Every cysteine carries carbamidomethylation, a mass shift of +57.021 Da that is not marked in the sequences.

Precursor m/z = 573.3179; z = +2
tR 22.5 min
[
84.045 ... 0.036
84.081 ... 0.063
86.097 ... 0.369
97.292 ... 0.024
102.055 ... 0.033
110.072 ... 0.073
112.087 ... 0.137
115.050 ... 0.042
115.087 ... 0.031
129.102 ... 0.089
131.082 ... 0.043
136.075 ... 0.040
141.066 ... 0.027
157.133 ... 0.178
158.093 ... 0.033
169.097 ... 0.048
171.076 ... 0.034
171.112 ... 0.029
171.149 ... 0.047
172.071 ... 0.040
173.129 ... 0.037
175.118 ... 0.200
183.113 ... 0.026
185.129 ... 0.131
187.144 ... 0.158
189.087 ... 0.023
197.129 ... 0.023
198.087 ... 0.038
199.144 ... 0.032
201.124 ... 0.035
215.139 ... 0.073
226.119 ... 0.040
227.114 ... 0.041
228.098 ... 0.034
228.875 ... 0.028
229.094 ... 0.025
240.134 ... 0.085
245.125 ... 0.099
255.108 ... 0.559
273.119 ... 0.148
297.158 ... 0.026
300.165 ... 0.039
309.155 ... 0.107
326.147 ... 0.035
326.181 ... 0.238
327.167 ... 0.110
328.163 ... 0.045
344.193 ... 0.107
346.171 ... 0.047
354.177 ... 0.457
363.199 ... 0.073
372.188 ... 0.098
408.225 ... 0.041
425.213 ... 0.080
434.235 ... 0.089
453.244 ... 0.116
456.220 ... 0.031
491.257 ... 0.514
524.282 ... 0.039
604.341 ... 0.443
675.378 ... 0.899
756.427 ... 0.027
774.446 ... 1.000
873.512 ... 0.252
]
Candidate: GGGTVVAIGASTR (prob. 99%)
Molecular formula: C47H84N16O17; Monoisotopic mass: 1144.6200 Da; Precursor mass error: +1.1 ppm; Bond coverage: 10 of 12; Protein match: M14 peptidase-family protein (CCNA_01036, A0A0H3C6B8); Position in protein: 792-804; Neutral mass: 1144.621 Da; Order not shown by the fragments: S11-T12
Assigned peaks: y8 = 774.45, y7 = 675.38, b4-H2O = 255.11, y5 = 491.26, b5-H2O = 354.18, y6 = 604.34, imm. L/I = 86.10, y9 = 873.51, y1 = 175.12, int(AI-CO) = 157.13, b4 = 273.12, imm. R-NH3 = 112.09, int(AI) = 185.13, b6-H2O = 453.24, a5 = 344.19, a4 = 245.13, b5 = 372.19, y4 = 434.24, y3 = 363.20, int(VV-CO) = 171.15, y3-NH3 = 346.17, b2 = 115.05, b3 = 172.07, b7-H2O = 524.28, int(TV-CO) = 173.13, int(TV) = 201.12, int(ST-H2O) = 171.08, y1-NH3 = 158.09, int(VV) = 199.14, int(VA) = 171.11, int(TV-H2O) = 183.11, int(ST) = 189.09

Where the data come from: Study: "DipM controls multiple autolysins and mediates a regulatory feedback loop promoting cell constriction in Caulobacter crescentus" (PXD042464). Organism of origin: Caulobacter vibrioides. The digest was prepared with trypsin. Measured on Q Exactive Plus (HCD).